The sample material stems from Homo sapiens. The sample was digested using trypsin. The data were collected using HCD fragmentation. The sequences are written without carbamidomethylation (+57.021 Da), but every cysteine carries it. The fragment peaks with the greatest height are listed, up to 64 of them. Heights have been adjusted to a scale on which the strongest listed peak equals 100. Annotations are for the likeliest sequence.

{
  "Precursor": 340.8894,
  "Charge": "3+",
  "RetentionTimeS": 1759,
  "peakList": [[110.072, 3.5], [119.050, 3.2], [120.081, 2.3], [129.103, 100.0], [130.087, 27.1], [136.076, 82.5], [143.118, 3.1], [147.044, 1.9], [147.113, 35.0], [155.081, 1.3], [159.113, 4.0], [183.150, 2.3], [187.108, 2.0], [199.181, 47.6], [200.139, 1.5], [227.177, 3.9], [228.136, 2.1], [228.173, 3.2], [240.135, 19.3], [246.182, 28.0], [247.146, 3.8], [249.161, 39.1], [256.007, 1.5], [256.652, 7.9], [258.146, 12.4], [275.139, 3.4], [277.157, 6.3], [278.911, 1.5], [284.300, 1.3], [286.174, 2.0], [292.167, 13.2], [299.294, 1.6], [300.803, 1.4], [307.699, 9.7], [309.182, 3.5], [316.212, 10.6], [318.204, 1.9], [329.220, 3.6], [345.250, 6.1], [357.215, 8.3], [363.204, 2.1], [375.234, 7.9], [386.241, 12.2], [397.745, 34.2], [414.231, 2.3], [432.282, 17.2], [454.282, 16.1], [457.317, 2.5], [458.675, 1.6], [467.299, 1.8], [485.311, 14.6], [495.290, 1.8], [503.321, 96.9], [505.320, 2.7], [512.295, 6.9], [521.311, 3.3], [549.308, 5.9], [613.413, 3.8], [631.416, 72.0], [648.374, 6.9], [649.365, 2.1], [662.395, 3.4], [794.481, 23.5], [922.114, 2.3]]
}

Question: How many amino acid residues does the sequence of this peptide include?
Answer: The peptide is 9 residues long.

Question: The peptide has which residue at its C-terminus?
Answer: The residue is lysine (K).

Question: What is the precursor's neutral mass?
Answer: From (m/z − 1.00728) × 3 we get 1019.646 Da.

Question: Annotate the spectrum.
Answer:
| m/z | ion |
|---|---|
| 147.11 | y1 +K |
| 246.18 | y2 +V |
| 345.25 | y3 +V |
| 432.28 | y4 +S |
| 503.32 | y5 +A |
| 631.42 | y6 +K |
| 316.21 | y6^2 |
| 794.48 | y7 +Y |
| 397.75 | y7^2 |
| 454.28 | y8^2 +L |
| 227.18 | b2 +LL |
| 129.10 | y1-H2O |
| 130.09 | y1-NH3 |
| 228.17 | y2-H2O |
| 485.31 | y5-H2O |
| 307.70 | y6-NH3^2 |
| 199.18 | a2 |
| 159.11 | int SV-CO |
| 187.11 | int SV |
| 200.14 | int KA |
| 240.14 | int ASV-H2O |
| 249.16 | int LY-CO |
| 258.15 | int ASV |
| 277.16 | int LY |
| 292.17 | int YK |
| 357.22 | int ASVV |
| 363.20 | int YKA |
| 386.24 | int KASV |
| 136.08 | Y immonium |

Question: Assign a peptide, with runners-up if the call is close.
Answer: LLYKASVVK - very strong

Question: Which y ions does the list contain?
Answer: y1, y2, y3, y4, y5, y6, y7 and y8.